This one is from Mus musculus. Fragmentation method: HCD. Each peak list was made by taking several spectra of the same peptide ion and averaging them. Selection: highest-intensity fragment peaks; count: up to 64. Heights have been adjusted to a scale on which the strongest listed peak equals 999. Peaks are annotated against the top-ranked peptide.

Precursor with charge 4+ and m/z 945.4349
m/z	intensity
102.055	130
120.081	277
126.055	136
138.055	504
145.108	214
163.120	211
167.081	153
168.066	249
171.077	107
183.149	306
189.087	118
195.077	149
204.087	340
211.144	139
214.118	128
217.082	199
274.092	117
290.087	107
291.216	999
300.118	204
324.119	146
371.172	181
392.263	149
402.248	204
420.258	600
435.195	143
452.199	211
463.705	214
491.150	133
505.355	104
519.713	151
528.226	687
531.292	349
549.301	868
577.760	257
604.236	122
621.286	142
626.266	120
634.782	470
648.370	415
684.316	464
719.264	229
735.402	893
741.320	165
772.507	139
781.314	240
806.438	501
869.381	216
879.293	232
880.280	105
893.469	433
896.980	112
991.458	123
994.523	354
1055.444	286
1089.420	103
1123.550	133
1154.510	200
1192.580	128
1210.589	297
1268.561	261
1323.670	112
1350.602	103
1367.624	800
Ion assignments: 291.216: y1 +K[iTRAQ4plex] | 420.258: y2 +E | 549.301: y3 +E | 648.370: y4 +V | 735.402: y5 +S | 806.438: y6 +A | 893.469: y7 +S | 994.523: y8 +T | 1210.589: y10 +SE | 1323.670: y11 +L | 741.320: b5 | 869.381: b6 +Q | 435.195: b6++ | 463.705: b7++ +G | 1055.444: b8 +E | 528.226: b8++ | 1154.510: b9 +V | 577.760: b9++ | 1268.561: b10 +N | 634.782: b10++ | 1367.624: b11 +V | 684.316: b11++ | 402.248: y2-H2O | 531.292: y3-H2O | 1192.580: y10-H2O | 519.713: b8-NH3++ | 626.266: b10-NH3++ | 1350.602: b11-NH3 | 171.077: int TS-H2O | 183.149: int PL-CO | 189.087: int TS | 211.144: int PL | 214.118: int VN | 217.082: int SE | 371.172: int C[Carbamidomethyl]PL | 491.150: int PS[Phospho]PE | 604.236: int PS[Phospho]PEL | 719.264: int PS[Phospho]PELD | 102.055: immonium E | 145.108: cleaved tag
Likeliest peptide: [iTRAQ4plex]-HAC[Carbamidomethyl]NNQGEVNVPS[Phospho]PELDC[Carbamidomethyl]PLLSETSASVEEK[iTRAQ4plex]
Conf.: 0.98
Alternatives: -
PTMs: an iTRAQ 4-plex tag on the N-terminus, carbamidomethylation on C3, phosphorylation on S13, carbamidomethylation on C18 and an iTRAQ 4-plex tag on K31
Formula: C148[13C]6H249N42[15N]2O60PS2
Calculated mass: 3777.7107 Da
Share of listed intensity explained: 74%
Backbone bonds with an ion: 17 of 30
Order not fixed by the main ion series: H1-N5, P12-L20, S22-E23